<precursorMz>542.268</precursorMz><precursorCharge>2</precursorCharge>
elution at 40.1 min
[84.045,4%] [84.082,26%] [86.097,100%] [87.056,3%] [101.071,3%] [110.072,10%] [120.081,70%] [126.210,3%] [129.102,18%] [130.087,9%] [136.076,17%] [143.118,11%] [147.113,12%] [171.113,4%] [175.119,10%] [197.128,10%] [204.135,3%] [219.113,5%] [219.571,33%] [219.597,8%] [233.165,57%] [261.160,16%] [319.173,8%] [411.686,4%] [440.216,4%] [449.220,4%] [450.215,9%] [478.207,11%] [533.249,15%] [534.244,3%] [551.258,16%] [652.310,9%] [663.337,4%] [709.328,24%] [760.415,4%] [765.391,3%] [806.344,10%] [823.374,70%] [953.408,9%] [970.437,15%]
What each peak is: 86.097: immonium L/I, 823.374: y8, 120.081: immonium F, 233.165: a2, 709.328: y7, 261.160: b2, 551.258: y5, 533.249: y5-H2O, 970.437: y9, 806.344: y8-NH3, 175.119: y1, 652.310: y6, 953.408: y9-NH3, 450.215: y4, 319.173: y3, 87.056: immonium N
Call: IFNGTTMSGR
Assignment confidence: high, 99%
Mods: none
Backbone bonds with an ion: 8 of 9
Organism: Drosophila melanogaster

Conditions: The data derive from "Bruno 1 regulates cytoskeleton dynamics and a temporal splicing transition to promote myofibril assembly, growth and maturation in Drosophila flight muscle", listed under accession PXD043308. The specimen is from Drosophila melanogaster. The sample: material: flight muscle. Enzyme: trypsin. Spectra were recorded on Q Exactive HF using HCD fragmentation.